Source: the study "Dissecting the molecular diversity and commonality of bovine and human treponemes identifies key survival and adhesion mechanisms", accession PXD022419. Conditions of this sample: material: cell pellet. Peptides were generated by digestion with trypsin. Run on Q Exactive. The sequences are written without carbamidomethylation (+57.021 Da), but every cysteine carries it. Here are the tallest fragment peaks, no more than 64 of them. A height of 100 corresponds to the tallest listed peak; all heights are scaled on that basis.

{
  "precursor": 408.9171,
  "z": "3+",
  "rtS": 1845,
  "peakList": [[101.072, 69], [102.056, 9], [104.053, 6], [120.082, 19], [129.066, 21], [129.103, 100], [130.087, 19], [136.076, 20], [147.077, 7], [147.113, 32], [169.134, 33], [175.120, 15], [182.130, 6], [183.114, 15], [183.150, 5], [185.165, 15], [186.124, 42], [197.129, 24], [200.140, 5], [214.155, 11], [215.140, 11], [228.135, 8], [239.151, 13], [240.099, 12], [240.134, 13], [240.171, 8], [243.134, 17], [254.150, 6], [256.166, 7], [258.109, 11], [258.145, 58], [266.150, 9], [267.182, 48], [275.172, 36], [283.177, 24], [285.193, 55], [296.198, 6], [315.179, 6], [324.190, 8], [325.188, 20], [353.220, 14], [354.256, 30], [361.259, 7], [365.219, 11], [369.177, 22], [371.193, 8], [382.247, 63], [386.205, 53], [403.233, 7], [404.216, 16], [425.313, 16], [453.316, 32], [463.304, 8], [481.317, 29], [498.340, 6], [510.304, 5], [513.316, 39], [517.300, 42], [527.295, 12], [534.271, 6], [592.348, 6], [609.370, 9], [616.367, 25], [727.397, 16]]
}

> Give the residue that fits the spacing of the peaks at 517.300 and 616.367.
A residue mass of 99.068, that of valine (V), matches the observed gap of 99.067.

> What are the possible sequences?
GKVPVQVLEQK, 99%

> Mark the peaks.
y1	147.113
y2	275.172
y3	404.216
y4	517.300
y5	616.367
b2	186.124
b3	285.193
b4	382.247
b5	481.317
b6	609.370
y1-18	129.103
y1-17	130.087
y2-17	258.145
y3-18	386.205
y6-17	727.397
b3-18	267.182
b4-17	365.219
b4-17^2	183.114
b5-18	463.304
b6-17	592.348
internal VP-28	169.134
internal VP	197.129
internal VQ-28	200.140
internal LE-28	215.140
internal VQ	228.135
internal EQ-18	240.099
internal LE	243.134
internal EQ	258.109
internal VPV	296.198
internal PVQ	325.188
internal LEQ	371.193
immonium Q	101.072
immonium E	102.056

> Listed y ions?
y1, y2, y3, y4 and y5.

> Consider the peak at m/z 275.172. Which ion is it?
m/z 275.172 is assigned as y2, that is, the last 2 residues (QK), charge 1+.

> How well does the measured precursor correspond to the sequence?
Expected m/z 408.9152; deviation +4.6 ppm.